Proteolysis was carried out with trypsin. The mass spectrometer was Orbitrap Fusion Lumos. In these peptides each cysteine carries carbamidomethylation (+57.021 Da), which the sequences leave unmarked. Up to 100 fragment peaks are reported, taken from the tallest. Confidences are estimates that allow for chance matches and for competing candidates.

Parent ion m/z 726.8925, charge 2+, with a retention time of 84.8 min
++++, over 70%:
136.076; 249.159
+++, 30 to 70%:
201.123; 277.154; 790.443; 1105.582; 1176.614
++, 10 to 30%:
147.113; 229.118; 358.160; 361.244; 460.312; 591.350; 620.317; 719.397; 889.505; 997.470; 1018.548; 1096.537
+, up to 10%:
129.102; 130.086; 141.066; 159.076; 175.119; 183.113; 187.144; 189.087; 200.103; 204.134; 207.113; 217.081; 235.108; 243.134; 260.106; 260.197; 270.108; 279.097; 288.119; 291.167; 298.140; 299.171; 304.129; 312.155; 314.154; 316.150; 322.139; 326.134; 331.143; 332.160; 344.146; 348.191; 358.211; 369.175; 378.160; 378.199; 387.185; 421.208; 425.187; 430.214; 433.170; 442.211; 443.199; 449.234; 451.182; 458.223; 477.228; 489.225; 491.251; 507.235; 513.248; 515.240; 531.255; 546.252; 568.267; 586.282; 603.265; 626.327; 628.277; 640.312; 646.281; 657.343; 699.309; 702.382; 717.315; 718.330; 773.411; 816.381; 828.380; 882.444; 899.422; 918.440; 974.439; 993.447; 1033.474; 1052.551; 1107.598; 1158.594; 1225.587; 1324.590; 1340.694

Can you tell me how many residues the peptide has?
Peptide length = 13 residues.

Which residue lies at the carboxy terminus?
The residue is lysine (K).

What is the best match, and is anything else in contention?
- LYASEVAQMVTIK, probability 99%

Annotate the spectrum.
129.102 y1-18
130.086 y1-17
136.076 imm(Y)
141.066 int. AS-18
147.113 y1
159.076 int. AS
183.113 int. VT-18
189.087 int. SE-28
200.103 int. AQ
201.123 int. VT
207.113 int. YA-28
217.081 int. SE
235.108 int. YA
249.159 a2
260.106 int. QM
260.197 y2
270.108 int. ASE-18
277.154 b2
288.119 int. ASE
298.140 int. SEV-18
299.171 int. VAQ
304.129 int. YAS-18
314.154 int. MVT-18
316.150 int. SEV
322.139 int. YAS
331.143 int. AQM
332.160 int. MVT
348.191 b3
361.244 y3
387.185 int. ASEV
451.182 int. YASE
460.312 y4
546.252 b5-18
591.350 y5
702.382 y6-17
773.411 y7-17
790.443 y7
889.505 y8
1018.548 y9
1105.582 y10
1176.614 y11
Probably mixed in: DLEVDYVIESSGK, charge 2, m/z 727.36; its peaks: y2 204.134, b2 229.118, y3 291.167, b3 358.160, y4 378.199, y5 507.235, y11 1225.587